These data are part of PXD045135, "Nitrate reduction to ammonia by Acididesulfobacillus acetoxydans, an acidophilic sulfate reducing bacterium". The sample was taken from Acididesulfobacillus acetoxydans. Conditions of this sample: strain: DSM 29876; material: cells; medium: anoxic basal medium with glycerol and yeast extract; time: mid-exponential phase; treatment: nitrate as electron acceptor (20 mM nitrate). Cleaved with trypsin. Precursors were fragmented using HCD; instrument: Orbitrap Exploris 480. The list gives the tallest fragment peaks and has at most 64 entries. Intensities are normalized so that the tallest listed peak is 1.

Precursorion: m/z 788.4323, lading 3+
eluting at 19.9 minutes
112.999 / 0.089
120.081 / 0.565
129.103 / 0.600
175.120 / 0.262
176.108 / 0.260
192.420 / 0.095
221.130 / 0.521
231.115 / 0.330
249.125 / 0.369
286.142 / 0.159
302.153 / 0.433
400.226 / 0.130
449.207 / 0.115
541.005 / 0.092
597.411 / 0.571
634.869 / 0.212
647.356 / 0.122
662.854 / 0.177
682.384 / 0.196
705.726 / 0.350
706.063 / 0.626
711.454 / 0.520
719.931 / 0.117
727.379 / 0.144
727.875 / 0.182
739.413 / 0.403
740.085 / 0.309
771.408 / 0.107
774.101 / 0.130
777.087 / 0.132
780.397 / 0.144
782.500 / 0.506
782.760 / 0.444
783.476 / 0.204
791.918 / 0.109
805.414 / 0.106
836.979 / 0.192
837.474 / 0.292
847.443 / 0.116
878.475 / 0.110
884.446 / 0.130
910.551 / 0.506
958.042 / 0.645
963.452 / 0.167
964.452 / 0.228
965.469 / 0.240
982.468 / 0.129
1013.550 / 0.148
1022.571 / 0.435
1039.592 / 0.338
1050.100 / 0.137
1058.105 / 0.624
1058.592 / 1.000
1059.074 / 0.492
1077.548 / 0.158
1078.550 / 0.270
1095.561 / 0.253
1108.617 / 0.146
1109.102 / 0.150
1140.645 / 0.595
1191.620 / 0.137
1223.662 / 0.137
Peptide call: FTAEGGKYAGLKTEQANPVILR, 99%
Modified residues: none; Chemical formula: C106H171N29O32; Calculated mass: 2362.2645 Da; Mass error: +4.5 ppm; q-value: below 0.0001; Protein: Isoleucine--tRNA ligase (ileS, A0A8S0W560); Taxon: Acididesulfobacillus acetoxydans; Precursor neutral mass: 2362.275 Da; Order not fixed by the main ion series: G5-K7, Y8-A9, P18-L21
Interpreted peaks:
112.999 / 0.089 <unknown>
120.081 / 0.565 <Imm-F>
129.103 / 0.600 <unknown>
175.120 / 0.262 <y1>
176.108 / 0.260 <unknown>
192.420 / 0.095 <unknown>
221.130 / 0.521 <a2>
231.115 / 0.330 <b2-H2O>
249.125 / 0.369 <b2>
286.142 / 0.159 <unknown>
302.153 / 0.433 <b3-H2O>
400.226 / 0.130 <unknown>
449.207 / 0.115 <b4>
541.005 / 0.092 <unknown>
597.411 / 0.571 <y5>
634.869 / 0.212 <y11 2+>
647.356 / 0.122 <unknown>
662.854 / 0.177 <b13 2+>
682.384 / 0.196 <unknown>
705.726 / 0.350 <y20 3+>
706.063 / 0.626 <y20 3+ iso1>
711.454 / 0.520 <y6>
719.931 / 0.117 <y13 2+>
727.379 / 0.144 <b14 2+>
727.875 / 0.182 <b14 2+ iso1>
739.413 / 0.403 <y21 3+>
740.085 / 0.309 <unknown>
771.408 / 0.107 <unknown>
774.101 / 0.130 <unknown>
777.087 / 0.132 <unknown>
780.397 / 0.144 <unknown>
782.500 / 0.506 <y7>
782.760 / 0.444 <prec-NH3 3+>
783.476 / 0.204 <unknown>
791.918 / 0.109 <unknown>
805.414 / 0.106 <unknown>
836.979 / 0.192 <y15 2+>
837.474 / 0.292 <y15 2+ iso1>
847.443 / 0.116 <unknown>
878.475 / 0.110 <unknown>
884.446 / 0.130 <unknown>
910.551 / 0.506 <y8>
958.042 / 0.645 <y18 2+>
963.452 / 0.167 <unknown>
964.452 / 0.228 <b10-H2O>
965.469 / 0.240 <unknown>
982.468 / 0.129 <b10>
1013.550 / 0.148 <y19-H2O 2+>
1022.571 / 0.435 <y19 2+>
1039.592 / 0.338 <y9>
1050.100 / 0.137 <unknown>
1058.105 / 0.624 <y20 2+>
1058.592 / 1.000 <unknown>
1059.074 / 0.492 <unknown>
1077.548 / 0.158 <b11-H2O>
1078.550 / 0.270 <unknown>
1095.561 / 0.253 <b11>
1108.617 / 0.146 <y21 2+>
1109.102 / 0.150 <unknown>
1140.645 / 0.595 <y10>
1191.620 / 0.137 <unknown>
1223.662 / 0.137 <b12>